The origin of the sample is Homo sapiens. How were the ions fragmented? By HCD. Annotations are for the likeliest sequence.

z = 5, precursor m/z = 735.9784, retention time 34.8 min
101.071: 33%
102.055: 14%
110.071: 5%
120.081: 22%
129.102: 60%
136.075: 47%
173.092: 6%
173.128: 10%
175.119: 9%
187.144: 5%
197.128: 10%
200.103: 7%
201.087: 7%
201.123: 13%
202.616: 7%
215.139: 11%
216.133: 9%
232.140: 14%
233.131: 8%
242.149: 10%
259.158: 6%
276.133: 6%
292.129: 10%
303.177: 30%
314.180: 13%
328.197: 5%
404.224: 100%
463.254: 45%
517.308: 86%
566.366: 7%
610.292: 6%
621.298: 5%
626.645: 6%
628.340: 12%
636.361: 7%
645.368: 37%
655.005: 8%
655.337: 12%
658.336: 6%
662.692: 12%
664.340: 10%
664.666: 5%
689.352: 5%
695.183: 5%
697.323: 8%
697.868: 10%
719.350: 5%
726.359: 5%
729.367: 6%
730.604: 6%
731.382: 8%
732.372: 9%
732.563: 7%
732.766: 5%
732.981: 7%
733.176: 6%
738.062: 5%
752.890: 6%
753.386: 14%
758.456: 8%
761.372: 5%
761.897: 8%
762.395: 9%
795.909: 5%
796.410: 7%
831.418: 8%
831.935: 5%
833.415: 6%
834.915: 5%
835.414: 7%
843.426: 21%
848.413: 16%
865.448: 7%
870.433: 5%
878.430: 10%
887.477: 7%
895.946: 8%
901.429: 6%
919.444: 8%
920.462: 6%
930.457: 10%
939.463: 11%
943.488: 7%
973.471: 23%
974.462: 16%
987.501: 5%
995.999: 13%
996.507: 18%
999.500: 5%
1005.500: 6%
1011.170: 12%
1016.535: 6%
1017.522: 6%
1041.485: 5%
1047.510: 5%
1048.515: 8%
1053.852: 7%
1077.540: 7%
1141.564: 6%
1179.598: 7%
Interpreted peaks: 175.119 y1, 232.140 y2, 303.177 y3, 404.224 y4, 202.616 y4^2, 517.308 y5, 259.158 y5^2, 645.368 y6, 758.456 y7, 1016.535 y9, 1179.598 y10, 697.868 y12^2, 761.897 y13^2, 843.426 y14^2, 943.488 y16^2, 328.197 b3, 848.413 b7, 919.444 b8, 1047.510 b9, 731.382 b13^2, 795.909 b14^2, 831.418 b15^2, 895.946 b16^2, 939.463 b17^2, 626.645 b17^3, 995.999 b18^2, 664.340 b18^3, 1077.540 b19^2, 1141.564 b20^2, 930.457 b24^3, 973.471 b25^3, 1011.170 b26^3, 1053.852 b27^3, 628.340 y6-NH3, 314.180 y6-H2O^2, 999.500 y9-NH3, 689.352 y12-NH3^2, 752.890 y13-H2O^2, 753.386 y13-NH3^2, 834.915 y14-NH3^2, 987.501 b18-NH3^2, 732.372 parent-H2O^5, 732.563 parent-NH3^5, 173.092 int TA, 173.128 int SL-CO, 187.144 int IT-CO, 197.128 int IT-H2O, 200.103 int AQ, 201.087 int AE, 201.123 int SL, 215.139 int IT, 216.133 int KS, 242.149 int LQ, 292.129 int QY, 101.071 immonium Q, 102.055 immonium E, 136.075 immonium Y, 732.766 parent-NH3^5+i, 762.395 y13^2+i, 796.410 b14^2+i, 835.414 y14-NH3^2+i, 996.507 b18^2+i
What it could be:
1) KAQYEDIAQKSKAEAESLYQSKYEELQITAGR (99%)
Modifications: none; Chemical formula: C160H255N43O56; Calculated monoisotopic mass: 3674.8428 Da; Mass error: +3.5 ppm; Share of listed intensity explained: 70%; Protein's organism: Homo sapiens